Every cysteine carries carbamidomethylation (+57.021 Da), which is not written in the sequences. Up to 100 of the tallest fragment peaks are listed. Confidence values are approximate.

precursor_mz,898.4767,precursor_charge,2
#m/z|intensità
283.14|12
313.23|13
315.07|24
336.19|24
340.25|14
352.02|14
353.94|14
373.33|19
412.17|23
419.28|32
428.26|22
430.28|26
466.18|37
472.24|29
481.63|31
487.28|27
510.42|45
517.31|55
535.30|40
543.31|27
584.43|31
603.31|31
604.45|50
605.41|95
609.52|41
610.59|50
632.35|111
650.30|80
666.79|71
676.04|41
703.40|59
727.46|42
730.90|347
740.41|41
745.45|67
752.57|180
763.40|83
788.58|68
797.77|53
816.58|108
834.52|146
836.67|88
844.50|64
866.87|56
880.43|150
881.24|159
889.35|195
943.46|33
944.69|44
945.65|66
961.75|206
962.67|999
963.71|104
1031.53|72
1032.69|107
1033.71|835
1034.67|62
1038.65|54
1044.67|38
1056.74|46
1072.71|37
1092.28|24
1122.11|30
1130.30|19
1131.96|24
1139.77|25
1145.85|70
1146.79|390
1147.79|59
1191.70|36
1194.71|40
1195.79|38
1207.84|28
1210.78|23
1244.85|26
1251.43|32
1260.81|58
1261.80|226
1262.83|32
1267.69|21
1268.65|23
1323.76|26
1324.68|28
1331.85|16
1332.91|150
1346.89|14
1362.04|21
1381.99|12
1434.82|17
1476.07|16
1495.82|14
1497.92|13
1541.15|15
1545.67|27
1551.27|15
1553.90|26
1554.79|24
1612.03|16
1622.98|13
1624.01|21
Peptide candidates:
  YGDGAADIAPIFGLNK(+8)R(+10): 0.99
Modified residues: a heavy SILAC label on K16 and a heavy SILAC label on R17 | Calculated monoisotopic mass: 1794.9384 Da | Mass error: +0.3 ppm | Explained intensity: 61% | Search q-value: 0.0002 | Source protein: NH(3)-dependent NAD(+) synthetase (nadE, A6QIE0) | Precursor neutral mass: 1794.939 Da | Residues the ladder does not order: Y1-G2, G4-A5, P10-I11, G13-R17
Assigned peaks: 605.41 -> y5+, 752.57 -> y6+, 962.67 -> y8+, 1033.71 -> y9+, 1146.79 -> y10+, 1261.80 -> y11+, 1332.91 -> y12+, 730.90 -> y14++, 788.58 -> y15++, 336.19 -> b3+, 535.30 -> b6+, 650.30 -> b7+, 763.40 -> b8+, 834.52 -> b9+, 1044.67 -> b11+, 1191.70 -> b12+, 944.69 -> y8-H2O+, 945.65 -> y8-NH3+, 1244.85 -> y11-NH3+, 517.31 -> b6-H2O+, 632.35 -> b7-H2O+, 745.45 -> b8-H2O+, 889.35 -> precursor-H2O++, 963.71 -> y8+ iso1, 1034.67 -> y9+ iso1, 1147.79 -> y10+ iso1, 1262.83 -> y11+ iso1

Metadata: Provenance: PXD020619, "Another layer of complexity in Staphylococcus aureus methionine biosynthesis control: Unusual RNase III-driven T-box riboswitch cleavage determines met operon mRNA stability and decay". The biological material was derived from Staphylococcus aureus subsp. aureus str. Newman. Experimental condition: strain: Newman; material: cells; medium: chemically defined medium without methionine; treatment: methionine addition after methionine deprivation; dose: 10 mM methionine. enzyme=trypsin. Fragment tolerance: 0.5 m/z.